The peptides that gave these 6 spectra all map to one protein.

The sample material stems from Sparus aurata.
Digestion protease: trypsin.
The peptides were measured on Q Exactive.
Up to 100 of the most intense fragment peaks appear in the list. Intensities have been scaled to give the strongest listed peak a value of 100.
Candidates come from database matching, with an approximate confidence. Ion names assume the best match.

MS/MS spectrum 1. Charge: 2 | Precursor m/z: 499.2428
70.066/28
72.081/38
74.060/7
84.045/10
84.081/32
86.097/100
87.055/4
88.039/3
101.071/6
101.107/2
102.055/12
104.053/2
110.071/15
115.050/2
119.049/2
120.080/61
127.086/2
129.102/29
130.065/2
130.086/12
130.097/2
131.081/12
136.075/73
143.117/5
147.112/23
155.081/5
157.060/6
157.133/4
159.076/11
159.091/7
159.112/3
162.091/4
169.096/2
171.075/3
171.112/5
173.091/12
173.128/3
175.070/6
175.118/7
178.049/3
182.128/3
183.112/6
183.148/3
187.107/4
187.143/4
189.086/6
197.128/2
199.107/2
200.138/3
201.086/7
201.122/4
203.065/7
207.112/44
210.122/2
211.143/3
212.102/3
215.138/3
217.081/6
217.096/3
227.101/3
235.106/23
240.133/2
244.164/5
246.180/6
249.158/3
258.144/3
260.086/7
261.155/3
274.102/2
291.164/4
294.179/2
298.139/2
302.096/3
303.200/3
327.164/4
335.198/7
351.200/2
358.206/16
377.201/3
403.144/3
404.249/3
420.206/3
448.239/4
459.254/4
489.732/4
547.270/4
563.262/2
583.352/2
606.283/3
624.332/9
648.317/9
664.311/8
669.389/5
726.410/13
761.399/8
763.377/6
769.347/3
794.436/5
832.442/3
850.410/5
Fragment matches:
- 147.112: y1
- 377.201: y3
- 448.239: y4
- 563.262: y5
- 664.311: y6
- 763.377: y7
- 850.410: y8
- 235.106: b2
- 129.102: y1-H2O
- 130.086: y1-NH3
- 258.144: y2-H2O
- 217.096: b2-H2O
- 207.112: a2
- 72.081: imm(V)
- 74.060: imm(T)
- 84.045: imm(E-H2O)
- 84.081: imm(K-NH3)
- 88.039: imm(D)
- 101.107: imm(K)
- 102.055: imm(E)
- 120.080: imm(F)
Likeliest peptide: FSVTDATEK, probability 0.90

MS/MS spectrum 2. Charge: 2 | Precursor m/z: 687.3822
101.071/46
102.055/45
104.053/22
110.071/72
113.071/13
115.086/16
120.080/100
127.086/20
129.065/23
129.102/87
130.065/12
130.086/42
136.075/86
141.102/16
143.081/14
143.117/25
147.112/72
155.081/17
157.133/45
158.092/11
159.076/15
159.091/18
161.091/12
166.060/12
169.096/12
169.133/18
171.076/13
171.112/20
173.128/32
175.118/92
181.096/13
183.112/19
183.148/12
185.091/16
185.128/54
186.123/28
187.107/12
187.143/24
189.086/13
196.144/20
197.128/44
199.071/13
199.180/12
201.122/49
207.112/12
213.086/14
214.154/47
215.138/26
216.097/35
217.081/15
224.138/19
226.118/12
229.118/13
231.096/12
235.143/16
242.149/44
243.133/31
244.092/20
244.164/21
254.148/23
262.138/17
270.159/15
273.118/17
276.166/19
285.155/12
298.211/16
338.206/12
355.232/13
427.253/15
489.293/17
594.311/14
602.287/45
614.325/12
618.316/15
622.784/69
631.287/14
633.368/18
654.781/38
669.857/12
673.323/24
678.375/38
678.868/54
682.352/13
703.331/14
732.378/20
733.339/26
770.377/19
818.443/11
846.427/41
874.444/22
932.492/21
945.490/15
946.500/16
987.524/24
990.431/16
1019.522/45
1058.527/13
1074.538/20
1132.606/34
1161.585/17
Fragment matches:
- 147.112: y1
- 489.293: y3
- 732.378: y5
- 932.492: y7
- 1019.522: y8
- 1132.606: y9
- 242.149: b2
- 355.232: b3
- 614.325: b10^2
- 129.102: y1-H2O
- 130.086: y1-NH3
- 224.138: b2-H2O
- 338.206: b3-NH3
- 101.071: a1
- 214.154: a2
- 678.375: precursor-H2O^2
- 678.868: precursor-NH3^2
- 159.091: imm(W)
Likeliest peptide: QLLSSLQDRWK, probability 0.99

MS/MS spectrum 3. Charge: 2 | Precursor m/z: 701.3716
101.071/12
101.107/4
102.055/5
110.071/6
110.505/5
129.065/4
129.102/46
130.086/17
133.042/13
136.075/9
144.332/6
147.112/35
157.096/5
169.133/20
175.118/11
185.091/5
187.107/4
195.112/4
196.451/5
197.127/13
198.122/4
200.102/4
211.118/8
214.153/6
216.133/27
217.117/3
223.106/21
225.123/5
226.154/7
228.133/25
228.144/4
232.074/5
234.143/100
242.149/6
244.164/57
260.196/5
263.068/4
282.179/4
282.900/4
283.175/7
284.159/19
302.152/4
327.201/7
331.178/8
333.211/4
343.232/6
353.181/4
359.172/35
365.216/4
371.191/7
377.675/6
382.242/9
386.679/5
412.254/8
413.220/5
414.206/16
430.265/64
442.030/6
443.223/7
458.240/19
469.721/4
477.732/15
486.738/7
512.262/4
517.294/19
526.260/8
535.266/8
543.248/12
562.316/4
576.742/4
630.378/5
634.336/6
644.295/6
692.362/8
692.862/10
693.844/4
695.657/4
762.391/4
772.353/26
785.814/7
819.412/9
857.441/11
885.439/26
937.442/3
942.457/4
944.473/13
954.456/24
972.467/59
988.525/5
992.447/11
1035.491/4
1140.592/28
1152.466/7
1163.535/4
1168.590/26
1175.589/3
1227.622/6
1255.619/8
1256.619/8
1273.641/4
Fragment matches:
- 147.112: y1
- 234.143: y2
- 333.211: y3
- 430.265: y4
- 517.294: y5
- 630.378: y6
- 988.525: y9
- 228.144: b2
- 414.206: b4
- 543.248: b5
- 644.295: b6
- 772.353: b7
- 386.679: b7^2
- 885.439: b8
- 443.223: b8^2
- 972.467: b9
- 486.738: b9^2
- 535.266: b10^2
- 1168.590: b11
- 1255.619: b12
- 129.102: y1-H2O
- 130.086: y1-NH3
- 216.133: y2-H2O
- 217.117: y2-NH3
- 412.254: y4-H2O
- 211.118: b2-NH3
- 377.675: b7-H2O^2
- 954.456: b9-H2O
- 477.732: b9-H2O^2
- 526.260: b10-H2O^2
- 857.441: a8
- 944.473: a9
- 1140.592: a11
- 1227.622: a12
- 692.362: precursor-H2O^2
- 157.096: internal SP-CO
- 169.133: internal PV-CO
- 185.091: internal SP
- 187.107: internal VS
- 197.127: internal PV
- 214.153: internal QL-CO
- 242.149: internal QL
- 284.159: internal SPV
- 371.191: internal SPVS
- 101.071: imm(Q)
- 101.107: imm(K)
- 102.055: imm(E)
- 692.862: precursor-H2O^2 iso1
- 1256.619: b12 iso1
Likeliest peptide: ARADETQLSPVSK, probability 0.99

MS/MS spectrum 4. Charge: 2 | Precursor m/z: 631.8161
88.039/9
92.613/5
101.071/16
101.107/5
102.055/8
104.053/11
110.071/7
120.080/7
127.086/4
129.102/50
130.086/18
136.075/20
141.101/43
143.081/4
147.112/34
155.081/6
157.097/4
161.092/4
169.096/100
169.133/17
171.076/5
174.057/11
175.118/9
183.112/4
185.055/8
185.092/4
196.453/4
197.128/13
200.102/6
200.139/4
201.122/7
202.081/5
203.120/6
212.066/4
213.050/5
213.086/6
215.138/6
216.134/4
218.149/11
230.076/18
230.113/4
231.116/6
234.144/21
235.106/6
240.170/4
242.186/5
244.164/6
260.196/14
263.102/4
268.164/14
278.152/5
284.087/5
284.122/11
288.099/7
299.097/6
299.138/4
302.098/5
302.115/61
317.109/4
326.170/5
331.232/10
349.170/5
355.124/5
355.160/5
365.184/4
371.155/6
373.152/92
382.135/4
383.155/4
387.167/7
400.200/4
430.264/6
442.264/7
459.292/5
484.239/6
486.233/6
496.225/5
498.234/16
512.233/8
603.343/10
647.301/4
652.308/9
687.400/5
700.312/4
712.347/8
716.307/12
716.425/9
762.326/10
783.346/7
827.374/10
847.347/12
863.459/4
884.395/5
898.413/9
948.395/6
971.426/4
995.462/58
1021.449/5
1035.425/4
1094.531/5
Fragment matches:
- 147.112: y1
- 234.144: y2
- 349.170: y3
- 512.233: y4
- 712.347: y6
- 827.374: y7
- 898.413: y8
- 995.462: y9
- 498.234: y9^2
- 1094.531: y10
- 169.096: b2
- 268.164: b3
- 129.102: y1-H2O
- 130.086: y1-NH3
- 216.134: y2-H2O
- 141.101: a2
- 240.170: a3
- 284.122: internal PAD
- 371.155: internal PADS
- 484.239: internal PADSL
- 647.301: internal PADSLY
- 88.039: imm(D)
- 101.107: imm(K)
- 136.075: imm(Y)
Likeliest peptide: APVPADSLYDSK, probability 0.99
Further peaks fit a co-eluting peptide: DNSTMGYM[+15.9949]MAK (2+, m/z 632.75): y2 218.149, b2 230.076, b3 317.109, y4 496.225, y6 716.307, y7 847.347, y8 948.395, y9 1035.425

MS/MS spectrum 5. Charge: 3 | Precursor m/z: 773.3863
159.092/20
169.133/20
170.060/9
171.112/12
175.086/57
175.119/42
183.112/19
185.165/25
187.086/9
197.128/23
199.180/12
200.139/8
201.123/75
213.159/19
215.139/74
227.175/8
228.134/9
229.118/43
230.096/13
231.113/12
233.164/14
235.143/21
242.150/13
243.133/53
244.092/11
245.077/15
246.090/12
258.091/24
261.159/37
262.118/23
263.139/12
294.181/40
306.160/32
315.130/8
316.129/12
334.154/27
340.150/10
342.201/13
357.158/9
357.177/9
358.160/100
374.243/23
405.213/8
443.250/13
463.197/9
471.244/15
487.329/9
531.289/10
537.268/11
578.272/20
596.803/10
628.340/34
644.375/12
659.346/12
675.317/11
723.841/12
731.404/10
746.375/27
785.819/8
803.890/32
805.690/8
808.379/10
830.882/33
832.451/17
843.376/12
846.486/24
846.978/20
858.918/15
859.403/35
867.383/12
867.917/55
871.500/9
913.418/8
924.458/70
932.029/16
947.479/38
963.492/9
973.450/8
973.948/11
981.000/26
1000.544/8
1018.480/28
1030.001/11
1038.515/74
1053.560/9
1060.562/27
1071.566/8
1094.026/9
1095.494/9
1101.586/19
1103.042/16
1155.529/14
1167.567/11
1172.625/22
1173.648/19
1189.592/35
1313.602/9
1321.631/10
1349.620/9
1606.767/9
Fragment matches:
- 294.181: y2
- 537.268: y4
- 596.803: y9^2
- 1321.631: y10
- 746.375: y12^2
- 1606.767: y13
- 803.890: y13^2
- 867.917: y14^2
- 924.458: y15^2
- 981.000: y16^2
- 1038.515: y17^2
- 1103.042: y18^2
- 243.133: b2
- 358.160: b3
- 471.244: b4
- 405.213: y3-H2O
- 858.918: y14-H2O^2
- 859.403: y14-NH3^2
- 1030.001: y17-NH3^2
- 1094.026: y18-H2O^2
- 340.150: b3-H2O
- 215.139: a2
- 443.250: a4
- 315.130: internal QDA
- 342.201: internal DLL
- 357.177: internal LQD
Likeliest peptide: LEDLLQDAVEEREQLNEFK, probability 0.99
Further peaks fit a co-eluting peptide: FWEVISDEHGIDPTGSYHGDSDLQLDR (4+, m/z 772.85): y1 175.119, b2 334.154, b3 463.197, y4 531.289, y5 644.375, y9 1018.480, y10 1155.529

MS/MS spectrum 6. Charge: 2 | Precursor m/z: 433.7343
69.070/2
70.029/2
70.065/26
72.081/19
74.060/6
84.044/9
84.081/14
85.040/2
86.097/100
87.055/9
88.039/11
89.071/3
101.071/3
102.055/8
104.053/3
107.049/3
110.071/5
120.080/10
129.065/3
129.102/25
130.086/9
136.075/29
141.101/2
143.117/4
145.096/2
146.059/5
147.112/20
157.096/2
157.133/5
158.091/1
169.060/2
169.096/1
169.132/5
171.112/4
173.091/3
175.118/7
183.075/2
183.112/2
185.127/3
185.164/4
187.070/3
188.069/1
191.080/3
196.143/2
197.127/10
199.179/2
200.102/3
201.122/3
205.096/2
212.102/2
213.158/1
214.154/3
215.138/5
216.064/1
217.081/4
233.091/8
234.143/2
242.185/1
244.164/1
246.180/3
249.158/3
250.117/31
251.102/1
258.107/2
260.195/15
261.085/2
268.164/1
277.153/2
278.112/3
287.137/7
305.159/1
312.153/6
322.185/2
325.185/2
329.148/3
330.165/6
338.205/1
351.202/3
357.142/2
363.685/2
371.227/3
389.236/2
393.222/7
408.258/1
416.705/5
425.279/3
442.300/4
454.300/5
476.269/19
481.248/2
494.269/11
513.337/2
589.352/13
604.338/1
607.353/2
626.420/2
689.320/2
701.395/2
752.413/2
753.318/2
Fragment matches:
- 147.112: y1
- 260.195: y2
- 389.236: y3
- 476.269: y4
- 589.352: y5
- 752.413: y6
- 278.112: b2
- 129.102: y1-H2O
- 130.086: y1-NH3
- 242.185: y2-H2O
- 371.227: y3-H2O
- 261.085: b2-NH3
- 87.055: a1
- 250.117: a2
- 183.112: internal LS-H2O
- 201.122: internal LS
- 217.081: internal SE
- 249.158: internal YL-CO
- 277.153: internal YL
- 312.153: internal LSE-H2O
- 330.165: internal LSE
- 84.044: imm(E-H2O)
- 84.081: imm(K-NH3)
- 86.097: imm(L/I)
- 102.055: imm(E)
- 136.075: imm(Y)
Likeliest peptide: NYLSEIK, probability 0.99

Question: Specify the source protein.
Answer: Plectin b (LOC115567390, A0A671WSJ2).